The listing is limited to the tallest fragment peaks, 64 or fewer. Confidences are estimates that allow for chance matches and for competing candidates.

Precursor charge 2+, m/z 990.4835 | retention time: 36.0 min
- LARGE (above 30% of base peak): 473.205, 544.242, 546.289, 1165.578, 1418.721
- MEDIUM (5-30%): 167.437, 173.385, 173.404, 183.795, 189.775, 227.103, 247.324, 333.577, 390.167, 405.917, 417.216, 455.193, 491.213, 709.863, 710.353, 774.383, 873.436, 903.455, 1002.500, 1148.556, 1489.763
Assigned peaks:
- y5, 546.29
- y10, 1165.58
- y13, 1418.72
- y13²⁺, 709.86
- y14, 1489.76
- b2, 227.10
- b3, 390.17
- b4, 491.21
- y10-NH3, 1148.56
- b4-H2O, 473.21
- b5-H2O, 544.24
- int(PGVY), 417.22
Candidate peptides: {"(+27.99)-PTYTAPGVYVEEVPSSQK": "35%"}

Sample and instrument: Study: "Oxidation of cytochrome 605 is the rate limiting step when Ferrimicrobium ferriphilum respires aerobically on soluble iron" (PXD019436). The sample was obtained from Ferrimicrobium acidiphilum DSM 19497. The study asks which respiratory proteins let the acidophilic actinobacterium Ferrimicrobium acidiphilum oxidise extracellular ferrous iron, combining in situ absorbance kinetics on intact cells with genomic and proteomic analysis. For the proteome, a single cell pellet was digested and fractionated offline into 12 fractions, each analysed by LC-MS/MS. Recorded for this sample: run type: fraction series; strain: DSM 19497; material: cells; fraction: basic reverse phase fraction 06. Protein digestion was performed with trypsin. Acquisition details: instrument Orbitrap Fusion, fragmentation HCD.